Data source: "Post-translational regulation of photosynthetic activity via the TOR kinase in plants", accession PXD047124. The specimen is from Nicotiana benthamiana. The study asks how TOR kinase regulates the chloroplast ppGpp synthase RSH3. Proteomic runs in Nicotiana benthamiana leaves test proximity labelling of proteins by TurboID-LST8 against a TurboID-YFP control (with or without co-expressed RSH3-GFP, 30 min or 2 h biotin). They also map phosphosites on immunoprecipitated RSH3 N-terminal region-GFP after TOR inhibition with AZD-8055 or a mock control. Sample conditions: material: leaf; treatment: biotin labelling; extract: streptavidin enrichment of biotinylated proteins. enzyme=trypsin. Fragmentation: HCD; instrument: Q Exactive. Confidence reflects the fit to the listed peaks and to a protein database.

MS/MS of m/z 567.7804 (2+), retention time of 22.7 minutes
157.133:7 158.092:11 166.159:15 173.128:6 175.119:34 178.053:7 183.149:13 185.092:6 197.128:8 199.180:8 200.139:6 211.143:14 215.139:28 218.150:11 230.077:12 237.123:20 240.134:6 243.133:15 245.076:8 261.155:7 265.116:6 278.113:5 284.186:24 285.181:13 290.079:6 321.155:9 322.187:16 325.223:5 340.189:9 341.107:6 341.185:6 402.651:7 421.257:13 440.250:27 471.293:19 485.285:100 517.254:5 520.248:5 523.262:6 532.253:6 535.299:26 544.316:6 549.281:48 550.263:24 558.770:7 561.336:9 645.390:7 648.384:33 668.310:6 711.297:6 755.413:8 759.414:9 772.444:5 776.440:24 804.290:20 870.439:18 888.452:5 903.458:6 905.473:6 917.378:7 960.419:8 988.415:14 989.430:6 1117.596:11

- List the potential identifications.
  GGDEQLNVFR - 0.99

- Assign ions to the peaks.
  158.092,y1-NH3
175.119,y1
230.077,b3
322.187,y2
341.107,b4-H2O
421.257,y3
535.299,y4
558.770,p-H2O²⁺
648.384,y5
759.414,y6-NH3
776.440,y6
888.452,y7-NH3